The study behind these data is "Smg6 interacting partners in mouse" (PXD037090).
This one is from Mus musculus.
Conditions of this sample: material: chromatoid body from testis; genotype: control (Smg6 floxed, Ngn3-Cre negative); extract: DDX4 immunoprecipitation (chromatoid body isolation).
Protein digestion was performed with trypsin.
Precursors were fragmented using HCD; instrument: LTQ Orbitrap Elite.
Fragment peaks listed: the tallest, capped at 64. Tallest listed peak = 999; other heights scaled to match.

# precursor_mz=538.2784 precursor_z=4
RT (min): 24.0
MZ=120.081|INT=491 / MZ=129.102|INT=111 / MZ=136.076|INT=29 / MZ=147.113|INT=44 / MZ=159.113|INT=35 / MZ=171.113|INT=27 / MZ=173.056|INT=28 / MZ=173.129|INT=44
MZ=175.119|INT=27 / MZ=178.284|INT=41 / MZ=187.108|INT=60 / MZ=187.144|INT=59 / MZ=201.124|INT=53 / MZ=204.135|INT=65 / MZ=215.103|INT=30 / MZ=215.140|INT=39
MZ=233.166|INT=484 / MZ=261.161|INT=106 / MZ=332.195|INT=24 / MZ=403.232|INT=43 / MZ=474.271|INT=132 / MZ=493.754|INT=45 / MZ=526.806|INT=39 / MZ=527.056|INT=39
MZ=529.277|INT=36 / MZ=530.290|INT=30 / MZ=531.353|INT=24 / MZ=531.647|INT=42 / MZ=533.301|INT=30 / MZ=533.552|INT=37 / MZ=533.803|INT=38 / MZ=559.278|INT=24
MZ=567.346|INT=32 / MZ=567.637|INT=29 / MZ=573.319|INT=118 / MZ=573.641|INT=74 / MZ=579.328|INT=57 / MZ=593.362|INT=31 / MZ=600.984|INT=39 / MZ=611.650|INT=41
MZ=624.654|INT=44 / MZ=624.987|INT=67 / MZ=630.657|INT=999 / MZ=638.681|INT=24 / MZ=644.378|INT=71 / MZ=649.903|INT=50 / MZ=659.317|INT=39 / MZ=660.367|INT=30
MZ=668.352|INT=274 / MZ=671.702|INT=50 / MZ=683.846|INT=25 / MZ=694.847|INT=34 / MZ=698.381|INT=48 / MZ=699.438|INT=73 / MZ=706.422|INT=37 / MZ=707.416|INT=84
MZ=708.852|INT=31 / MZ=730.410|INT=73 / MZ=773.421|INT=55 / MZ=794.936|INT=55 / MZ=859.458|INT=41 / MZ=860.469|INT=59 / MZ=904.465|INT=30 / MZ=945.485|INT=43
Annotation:
- y1, 147.113
- y2, 204.135
- y3, 332.195
- y4, 403.232
- y5, 474.271
- y7, 644.378
- y8, 773.421
- y9, 904.465
- y14^2, 730.410
- y15^2, 794.936
- y15^3, 530.290
- y16^2, 859.458
- y17^3, 611.650
- y18^2, 945.485
- y18^3, 630.657
- y19^3, 668.352
- b2, 261.161
- y1-H2O, 129.102
- y2-NH3, 187.108
- a2, 233.166
- int LG, 171.113
- int GD, 173.056
- int TV-CO, 173.129
- int TV, 201.124
- immonium F, 120.081
Best hit: FLGDEETVRKAMEAVAAQGK (near certain, 99%)
Modified residues: none
Molecular formula: C92H152N26O31S
Theoretical neutral mass: 2149.0838 Da
Precursor error: +0.3 ppm
Explained intensity: 67%
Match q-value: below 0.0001
Residues the ladder does not order: T7-A11, A14-V15